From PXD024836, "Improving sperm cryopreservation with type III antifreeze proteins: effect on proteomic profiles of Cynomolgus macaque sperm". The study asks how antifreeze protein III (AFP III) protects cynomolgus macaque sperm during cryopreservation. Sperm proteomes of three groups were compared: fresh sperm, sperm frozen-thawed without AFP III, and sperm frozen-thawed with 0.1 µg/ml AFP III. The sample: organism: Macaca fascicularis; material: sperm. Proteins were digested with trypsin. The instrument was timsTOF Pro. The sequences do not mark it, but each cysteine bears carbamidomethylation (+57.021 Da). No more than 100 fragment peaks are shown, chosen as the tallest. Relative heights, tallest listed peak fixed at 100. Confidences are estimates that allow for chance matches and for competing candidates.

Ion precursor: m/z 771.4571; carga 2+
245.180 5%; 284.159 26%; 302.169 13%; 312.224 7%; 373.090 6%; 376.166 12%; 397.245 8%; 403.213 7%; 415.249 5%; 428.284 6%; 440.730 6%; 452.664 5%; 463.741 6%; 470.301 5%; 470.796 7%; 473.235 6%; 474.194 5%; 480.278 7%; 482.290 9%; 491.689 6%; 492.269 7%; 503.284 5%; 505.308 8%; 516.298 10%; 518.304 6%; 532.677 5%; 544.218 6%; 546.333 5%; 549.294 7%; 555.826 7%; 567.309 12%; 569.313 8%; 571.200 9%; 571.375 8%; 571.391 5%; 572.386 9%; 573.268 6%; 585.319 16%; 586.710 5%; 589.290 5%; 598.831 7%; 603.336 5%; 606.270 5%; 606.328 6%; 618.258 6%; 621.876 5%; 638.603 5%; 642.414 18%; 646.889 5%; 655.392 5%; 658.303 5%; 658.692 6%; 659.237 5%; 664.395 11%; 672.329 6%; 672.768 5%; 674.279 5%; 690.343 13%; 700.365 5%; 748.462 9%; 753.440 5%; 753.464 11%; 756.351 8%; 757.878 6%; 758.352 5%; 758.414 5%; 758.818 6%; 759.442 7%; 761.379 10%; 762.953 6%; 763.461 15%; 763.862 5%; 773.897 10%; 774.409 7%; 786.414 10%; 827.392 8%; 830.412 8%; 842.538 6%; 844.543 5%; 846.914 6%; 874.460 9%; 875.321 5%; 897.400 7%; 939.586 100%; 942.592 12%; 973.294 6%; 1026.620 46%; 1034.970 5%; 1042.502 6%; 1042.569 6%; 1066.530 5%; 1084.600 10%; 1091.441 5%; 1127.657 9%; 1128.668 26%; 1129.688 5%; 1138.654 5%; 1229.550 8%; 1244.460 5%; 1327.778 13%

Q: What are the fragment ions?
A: 571.391 -> y5; 642.414 -> y6 +A; 842.538 -> y8 +SL; 939.586 -> y9 +P; 470.301 -> y9^2+; 1026.620 -> y10 +S; 1127.657 -> y11 +T; 1327.778 -> y13 +SL; 664.395 -> y13^2+; 302.169 -> b3 +TIS; 415.249 -> b4 +L; 516.298 -> b5 +T; 603.336 -> b6 +S; 1084.600 -> b11; 505.308 -> y10-NH3^2+; 555.826 -> y11-NH3^2+; 655.392 -> y13-H2O^2+; 284.159 -> b3-H2O; 397.245 -> b4-H2O; 585.319 -> b6-H2O; 762.953 -> precursor-NH3^2+; 482.290 -> int. PSLAL

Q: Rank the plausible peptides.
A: {"TISLTSPSLALAVIR": 0.99}

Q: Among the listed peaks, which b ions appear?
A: b3, b4, b5, b6 and b11.